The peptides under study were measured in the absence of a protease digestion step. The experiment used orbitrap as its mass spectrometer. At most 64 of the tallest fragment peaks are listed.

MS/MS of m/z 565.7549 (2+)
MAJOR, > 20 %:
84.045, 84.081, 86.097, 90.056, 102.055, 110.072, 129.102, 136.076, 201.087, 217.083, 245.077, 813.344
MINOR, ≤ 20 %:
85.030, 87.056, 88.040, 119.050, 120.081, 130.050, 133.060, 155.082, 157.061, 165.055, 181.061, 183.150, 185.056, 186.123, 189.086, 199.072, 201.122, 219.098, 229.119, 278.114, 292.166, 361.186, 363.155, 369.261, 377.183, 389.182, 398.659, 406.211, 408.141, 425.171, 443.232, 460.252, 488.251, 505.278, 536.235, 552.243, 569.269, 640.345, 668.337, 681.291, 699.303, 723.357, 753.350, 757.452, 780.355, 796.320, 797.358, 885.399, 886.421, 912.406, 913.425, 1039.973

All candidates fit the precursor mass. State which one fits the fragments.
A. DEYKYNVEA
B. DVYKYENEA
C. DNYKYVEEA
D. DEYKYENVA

A

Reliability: near certain
Annotated peaks: {"y2-H2O+": 201.09, "imm. E": 102.06, "a2+": 217.08, "imm. Y": 136.08, "imm. E-H2O": 84.05, "b6+": 813.34, "b2+": 245.08, "imm. K-NH3": 84.08, "y1+": 90.06, "b5-H2O+": 681.29, "YK internal": 292.17, "YN internal": 278.11, "KYNV internal": 505.28, "y2+": 219.10, "b5+": 699.30, "b7+": 912.41, "VE internal": 229.12, "y7+": 886.42, "b3+": 408.14, "a1+": 88.04, "YNV internal": 377.18, "b6-NH3+": 796.32, "KYN internal": 406.21, "imm. N": 87.06, "b4+": 536.24, "y6+": 723.36, "YKYN internal": 569.27, "VE-CO internal": 201.12, "b6-NH3++": 398.66}